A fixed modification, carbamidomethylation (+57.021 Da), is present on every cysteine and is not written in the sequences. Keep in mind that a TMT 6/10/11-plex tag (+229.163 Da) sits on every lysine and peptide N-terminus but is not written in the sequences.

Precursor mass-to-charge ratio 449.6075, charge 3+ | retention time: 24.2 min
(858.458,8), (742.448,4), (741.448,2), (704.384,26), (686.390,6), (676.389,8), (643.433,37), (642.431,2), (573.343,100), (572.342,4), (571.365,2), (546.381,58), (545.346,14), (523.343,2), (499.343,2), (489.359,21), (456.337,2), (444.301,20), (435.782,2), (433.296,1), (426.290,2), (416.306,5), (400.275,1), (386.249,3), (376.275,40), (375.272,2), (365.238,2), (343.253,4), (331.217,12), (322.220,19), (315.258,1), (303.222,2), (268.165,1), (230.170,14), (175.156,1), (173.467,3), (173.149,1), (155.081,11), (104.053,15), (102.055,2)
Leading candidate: TIEMPGLK
Estimated probability: 0.99
Molecular formula: C55[13C]8H109N11[15N]2O16S
Calculated mass: 1345.8045 Da
Precursor error: -2.8 ppm
Organism: Chaetomium thermophilum
Neutral mass: 1345.801 Da
What each peak is: 102.055 (imm E), 104.053 (imm M), 155.081 (internal-PG), 230.170 (tag ion), 268.165 (internal-PGL), 303.222 (a1), 322.220 (y4++), 331.217 (b1), 376.275 (y1), 416.306 (a2), 426.290 (b2-H2O), 444.301 (b2), 489.359 (y2), 545.346 (a3), 546.381 (y3), 573.343 (b3), 643.433 (y4), 676.389 (a4), 704.384 (b4), 858.458 (b6)

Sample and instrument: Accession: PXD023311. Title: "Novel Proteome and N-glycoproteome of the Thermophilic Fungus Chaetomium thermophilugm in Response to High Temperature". Source organism: Thermochaetoides thermophila. Sample details: strain: CGMCC 3.17990; material: mycelium; medium: CCM medium; time: 3 days growth; temperature: 30, 50 and 55 °C mixed in one TMT set; fraction: 13. Digestion enzyme: trypsin. Spectra were acquired by HCD fragmentation; the instrument was Q Exactive Plus.